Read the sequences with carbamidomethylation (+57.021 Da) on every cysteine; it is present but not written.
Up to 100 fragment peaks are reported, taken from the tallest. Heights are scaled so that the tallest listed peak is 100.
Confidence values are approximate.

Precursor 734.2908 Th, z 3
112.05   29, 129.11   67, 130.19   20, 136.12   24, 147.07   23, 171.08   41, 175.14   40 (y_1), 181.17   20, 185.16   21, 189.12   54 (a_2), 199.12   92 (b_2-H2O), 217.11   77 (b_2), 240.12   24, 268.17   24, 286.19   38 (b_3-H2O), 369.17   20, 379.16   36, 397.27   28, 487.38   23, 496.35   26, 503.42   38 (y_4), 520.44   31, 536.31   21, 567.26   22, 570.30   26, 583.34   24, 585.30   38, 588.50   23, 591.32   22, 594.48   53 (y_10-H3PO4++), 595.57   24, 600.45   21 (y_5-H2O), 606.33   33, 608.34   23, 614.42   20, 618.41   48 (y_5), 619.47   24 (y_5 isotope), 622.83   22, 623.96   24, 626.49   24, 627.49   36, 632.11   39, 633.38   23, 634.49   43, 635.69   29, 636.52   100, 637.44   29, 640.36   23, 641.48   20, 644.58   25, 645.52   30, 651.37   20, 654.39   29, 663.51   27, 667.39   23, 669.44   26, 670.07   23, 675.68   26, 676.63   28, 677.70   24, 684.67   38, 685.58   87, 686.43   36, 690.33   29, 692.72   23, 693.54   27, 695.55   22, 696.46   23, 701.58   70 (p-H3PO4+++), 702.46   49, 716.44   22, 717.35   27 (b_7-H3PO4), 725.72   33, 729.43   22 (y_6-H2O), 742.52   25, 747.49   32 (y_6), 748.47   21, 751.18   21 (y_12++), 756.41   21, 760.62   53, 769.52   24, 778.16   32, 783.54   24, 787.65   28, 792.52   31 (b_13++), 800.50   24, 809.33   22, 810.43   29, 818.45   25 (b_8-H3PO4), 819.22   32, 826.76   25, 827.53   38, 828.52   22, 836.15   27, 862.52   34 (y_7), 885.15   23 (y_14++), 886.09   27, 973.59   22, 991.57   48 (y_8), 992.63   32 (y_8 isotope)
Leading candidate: ESSEST(ph)NTT(ph)IEDEDTKVR
Est. probability: 0.35
Runners-up: ESSES(ph)TNTT(ph)IEDEDTKVR (0.25); ESSESTNT(ph)T(ph)IEDEDTKVR (0.10); ESS(ph)ESTNTT(ph)IEDEDTKVR (0.10)
Too few site-determining ions to place the modification firmly.

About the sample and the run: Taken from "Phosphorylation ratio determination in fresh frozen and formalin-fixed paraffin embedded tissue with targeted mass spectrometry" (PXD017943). This sample is of Homo sapiens origin. Sample conditions: material: fresh frozen brain tissue; clinical group: normal brain. MS used: Orbitrap Fusion Lumos. Fragment m/z values are accurate only to about 0.5.